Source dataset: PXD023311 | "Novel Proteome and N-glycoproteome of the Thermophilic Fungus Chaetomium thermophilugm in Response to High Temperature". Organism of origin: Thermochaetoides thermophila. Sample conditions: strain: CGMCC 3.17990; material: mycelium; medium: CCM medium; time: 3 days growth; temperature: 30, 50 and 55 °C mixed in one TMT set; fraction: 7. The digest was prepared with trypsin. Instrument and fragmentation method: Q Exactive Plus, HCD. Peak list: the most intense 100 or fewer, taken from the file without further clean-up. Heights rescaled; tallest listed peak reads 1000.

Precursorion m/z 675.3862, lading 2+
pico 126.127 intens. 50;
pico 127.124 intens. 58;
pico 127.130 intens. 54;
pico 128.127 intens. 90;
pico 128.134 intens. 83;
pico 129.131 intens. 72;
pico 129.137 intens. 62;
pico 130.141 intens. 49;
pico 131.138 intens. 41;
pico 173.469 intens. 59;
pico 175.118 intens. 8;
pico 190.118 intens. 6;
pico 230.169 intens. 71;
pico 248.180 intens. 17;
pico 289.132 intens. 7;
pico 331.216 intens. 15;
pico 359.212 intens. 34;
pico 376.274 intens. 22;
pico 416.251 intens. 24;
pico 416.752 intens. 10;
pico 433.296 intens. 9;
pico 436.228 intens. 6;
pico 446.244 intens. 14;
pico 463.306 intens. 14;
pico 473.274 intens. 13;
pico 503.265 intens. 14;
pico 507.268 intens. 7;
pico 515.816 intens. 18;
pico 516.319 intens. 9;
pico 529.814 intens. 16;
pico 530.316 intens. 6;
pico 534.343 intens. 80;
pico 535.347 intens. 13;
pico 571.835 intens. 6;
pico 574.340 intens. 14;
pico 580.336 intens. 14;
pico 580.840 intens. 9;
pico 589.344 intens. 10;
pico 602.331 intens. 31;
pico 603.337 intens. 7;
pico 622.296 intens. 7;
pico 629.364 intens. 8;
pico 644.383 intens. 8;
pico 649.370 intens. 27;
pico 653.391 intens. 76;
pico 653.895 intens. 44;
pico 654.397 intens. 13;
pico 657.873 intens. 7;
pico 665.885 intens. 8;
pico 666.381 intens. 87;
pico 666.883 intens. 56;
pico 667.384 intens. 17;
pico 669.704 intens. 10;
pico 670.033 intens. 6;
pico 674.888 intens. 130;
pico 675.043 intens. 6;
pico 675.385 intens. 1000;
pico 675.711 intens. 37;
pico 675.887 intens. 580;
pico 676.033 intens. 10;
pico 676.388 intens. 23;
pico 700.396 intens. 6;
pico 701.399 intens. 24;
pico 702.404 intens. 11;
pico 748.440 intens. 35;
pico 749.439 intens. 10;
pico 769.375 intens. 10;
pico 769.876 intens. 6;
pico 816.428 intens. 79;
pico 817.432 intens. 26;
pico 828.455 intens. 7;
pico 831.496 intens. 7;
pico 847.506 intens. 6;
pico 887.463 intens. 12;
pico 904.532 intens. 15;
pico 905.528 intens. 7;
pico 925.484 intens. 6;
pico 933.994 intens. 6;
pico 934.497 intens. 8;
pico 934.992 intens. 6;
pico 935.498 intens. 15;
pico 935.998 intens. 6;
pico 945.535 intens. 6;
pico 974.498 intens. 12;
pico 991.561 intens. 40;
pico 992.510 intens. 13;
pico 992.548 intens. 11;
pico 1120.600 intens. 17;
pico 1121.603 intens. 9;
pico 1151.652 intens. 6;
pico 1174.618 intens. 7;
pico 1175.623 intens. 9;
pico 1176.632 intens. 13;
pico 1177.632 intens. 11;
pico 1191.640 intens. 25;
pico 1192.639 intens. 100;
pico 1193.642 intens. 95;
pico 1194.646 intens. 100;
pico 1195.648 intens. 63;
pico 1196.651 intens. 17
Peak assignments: 126.127 -> reporter ion; 127.124 -> reporter ion; 127.130 -> reporter ion; 128.127 -> reporter ion; 128.134 -> reporter ion; 129.131 -> reporter ion; 129.137 -> reporter ion; 130.141 -> reporter ion; 131.138 -> reporter ion; 230.169 -> cleaved tag; 331.216 -> a1; 359.212 -> b1; 376.274 -> y1; 446.244 -> b2; 463.306 -> y2; 503.265 -> b3; 534.343 -> y3; 535.347 -> y3 iso1; 574.340 -> a4; 602.331 -> b4; 603.337 -> b4 iso1; 649.370 -> y4; 666.381 -> precursor-H2O++; 666.883 -> precursor-H2O++ iso1; 667.384 -> precursor-H2O++ iso2; 675.385 -> precursor++; 675.887 -> precursor++ iso1; 676.388 -> precursor++ iso2; 701.399 -> b5; 702.404 -> b5 iso1; 748.440 -> y5; 749.439 -> y5 iso1; 816.428 -> b6; 817.432 -> b6 iso1; 847.506 -> y6; 887.463 -> b7; 904.532 -> y7; 905.528 -> y7 iso1; 974.498 -> b8; 991.561 -> y8
Proposed peptide: (tmt)-ESGVVDASK(tmt) (0.99)
PTMs: a TMT 6/10/11-plex tag on the N-terminus and a TMT 6/10/11-plex tag on K9 | Theoretical neutral mass: 1348.7604 Da | Matched intensity: 71% | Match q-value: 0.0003 | Protein: Putative nuclear fusion protein (CTHT_0053160, G0SDV8) | Residues: 896-904 | Species: Chaetomium thermophilum | Residues whose order the peaks leave open: none